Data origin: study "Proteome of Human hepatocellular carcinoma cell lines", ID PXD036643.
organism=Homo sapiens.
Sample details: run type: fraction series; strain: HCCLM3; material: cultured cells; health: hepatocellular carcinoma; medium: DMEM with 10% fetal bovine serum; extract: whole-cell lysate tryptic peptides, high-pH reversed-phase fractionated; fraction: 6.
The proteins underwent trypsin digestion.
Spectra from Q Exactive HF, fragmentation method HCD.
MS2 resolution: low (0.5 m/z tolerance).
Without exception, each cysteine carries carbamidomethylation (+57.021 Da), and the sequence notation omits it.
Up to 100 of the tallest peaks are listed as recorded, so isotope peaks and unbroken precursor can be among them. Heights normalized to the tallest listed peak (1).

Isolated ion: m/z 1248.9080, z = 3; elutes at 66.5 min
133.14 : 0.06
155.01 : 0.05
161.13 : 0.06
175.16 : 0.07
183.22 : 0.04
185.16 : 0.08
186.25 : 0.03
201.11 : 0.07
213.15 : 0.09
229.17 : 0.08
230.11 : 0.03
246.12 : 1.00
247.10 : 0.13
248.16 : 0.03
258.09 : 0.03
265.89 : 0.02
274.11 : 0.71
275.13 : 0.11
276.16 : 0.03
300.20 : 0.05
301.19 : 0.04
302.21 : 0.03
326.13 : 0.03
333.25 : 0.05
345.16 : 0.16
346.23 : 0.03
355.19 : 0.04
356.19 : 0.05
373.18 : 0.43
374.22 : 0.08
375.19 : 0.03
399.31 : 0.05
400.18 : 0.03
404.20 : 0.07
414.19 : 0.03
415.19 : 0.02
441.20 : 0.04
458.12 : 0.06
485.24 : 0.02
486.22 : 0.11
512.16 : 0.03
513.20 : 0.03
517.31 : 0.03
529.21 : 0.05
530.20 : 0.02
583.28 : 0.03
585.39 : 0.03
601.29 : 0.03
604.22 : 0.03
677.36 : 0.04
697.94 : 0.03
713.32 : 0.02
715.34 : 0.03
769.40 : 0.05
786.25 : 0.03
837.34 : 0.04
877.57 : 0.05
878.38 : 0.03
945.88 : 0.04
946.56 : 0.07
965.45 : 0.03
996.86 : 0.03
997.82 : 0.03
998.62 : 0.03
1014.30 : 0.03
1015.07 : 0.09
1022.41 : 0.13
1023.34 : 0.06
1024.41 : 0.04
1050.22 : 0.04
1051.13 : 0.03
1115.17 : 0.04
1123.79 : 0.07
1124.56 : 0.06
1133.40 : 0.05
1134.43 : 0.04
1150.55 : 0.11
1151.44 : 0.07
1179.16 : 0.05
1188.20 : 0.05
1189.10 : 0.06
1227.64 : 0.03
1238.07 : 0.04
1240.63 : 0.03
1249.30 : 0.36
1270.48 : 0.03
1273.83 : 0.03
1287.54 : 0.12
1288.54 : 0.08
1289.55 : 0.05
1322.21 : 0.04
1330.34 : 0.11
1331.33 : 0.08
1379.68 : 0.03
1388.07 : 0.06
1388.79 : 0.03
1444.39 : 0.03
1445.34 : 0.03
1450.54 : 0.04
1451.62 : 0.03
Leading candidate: CIVLADADLDNAVEFAHHGVFYHQGQCCIAASR (confidence 0.98)
Formula: C161H242N48O50S3
Theoretical neutral mass: 3743.7032 Da
Protein's organism: Homo sapiens
Precursor neutral mass: 3743.702 Da
Specificity: one end was not made by the enzyme
Order taken from the database: C1-I2, A5-D10, N11-V13, E14-H17, H18-F21, A31-S32
Fragment assignments: y1 (175.16), y3 (333.25), y4 (404.20), y5 (517.31), y6 (677.36), y7 (837.34), y8 (965.45), y9 (1022.41), y10 (1150.55), y11 (1287.54), y12 (1450.54), y16++ (945.88), y20++ (1188.20), y23++ (1330.34), b2 (274.11), b3 (373.18), b4 (486.22), y11-NH3 (1270.48), b3-H2O (355.19), a2 (246.12), a3 (345.16), b3 isotope (374.22), y9 isotope (1023.34), y10 isotope (1151.44), y11 isotope (1288.54), y12 isotope (1451.62)